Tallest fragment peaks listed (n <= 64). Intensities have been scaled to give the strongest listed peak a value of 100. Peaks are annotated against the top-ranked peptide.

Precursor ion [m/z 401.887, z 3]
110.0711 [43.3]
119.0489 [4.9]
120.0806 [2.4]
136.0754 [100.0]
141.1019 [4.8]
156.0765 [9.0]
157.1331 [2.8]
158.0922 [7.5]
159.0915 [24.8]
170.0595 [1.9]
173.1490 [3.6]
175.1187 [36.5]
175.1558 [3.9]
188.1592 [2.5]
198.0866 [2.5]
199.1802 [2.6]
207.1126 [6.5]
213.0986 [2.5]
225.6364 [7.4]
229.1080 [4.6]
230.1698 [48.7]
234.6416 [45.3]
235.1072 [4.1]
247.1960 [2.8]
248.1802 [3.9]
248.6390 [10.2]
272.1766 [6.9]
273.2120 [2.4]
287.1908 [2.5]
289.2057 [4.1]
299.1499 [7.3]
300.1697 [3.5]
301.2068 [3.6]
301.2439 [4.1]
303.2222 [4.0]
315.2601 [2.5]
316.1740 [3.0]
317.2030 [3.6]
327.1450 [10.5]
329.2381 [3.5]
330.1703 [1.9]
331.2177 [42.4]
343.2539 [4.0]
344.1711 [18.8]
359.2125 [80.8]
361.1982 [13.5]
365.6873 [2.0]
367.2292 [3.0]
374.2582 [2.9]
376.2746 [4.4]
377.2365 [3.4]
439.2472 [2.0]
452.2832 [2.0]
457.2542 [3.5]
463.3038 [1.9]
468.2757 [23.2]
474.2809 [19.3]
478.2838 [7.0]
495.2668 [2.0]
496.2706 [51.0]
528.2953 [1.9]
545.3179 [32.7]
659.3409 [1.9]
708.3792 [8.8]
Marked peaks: y1 = 175.1187 | y2 = 361.1982 | y3 = 474.2809 | y4 = 545.3179 | y5 = 708.3792 | b1 = 359.2125 | b2 = 496.2706 | b2 2+ = 248.6390 | b3 2+ = 330.1703 | b4 2+ = 365.6873 | y1-NH3 = 158.0922 | y2-NH3 = 344.1711 | y3-NH3 = 457.2542 | y4-NH3 = 528.2953 | a1 = 331.2177 | a2 = 468.2757 | int. YA-CO = 207.1126 | int. YA = 235.1072 | int. LW-CO = 272.1766 | int. LW = 300.1697 | H immonium = 110.0711 | Y immonium = 136.0754 | W immonium = 159.0915 | whole tag = 230.1698
Interpretation: [+229.1629]-EHYALWR
Estimated confidence: very high
Modified residues: a TMT 6/10/11-plex tag on the N-terminus | Chemical formula: C54[13C]4H83N14[15N]O13 | From protein: Alpha-1,3-mannosyl-glycoprotein 2-beta-N-acetylglucosaminyltransferase (Mgat1, P27808) | Residues: 77-83 | Observed mass: 1202.639 Da

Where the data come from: Species in the dataset: Homo sapiens and Mus musculus. Sample details: method: TMT isobaric labelling, high pH reversed-phase fractionation, nanoLC-MS/MS DDA; fraction: fraction 11. Proteolytic enzyme: trypsin. MS2 fragmentation method: HCD.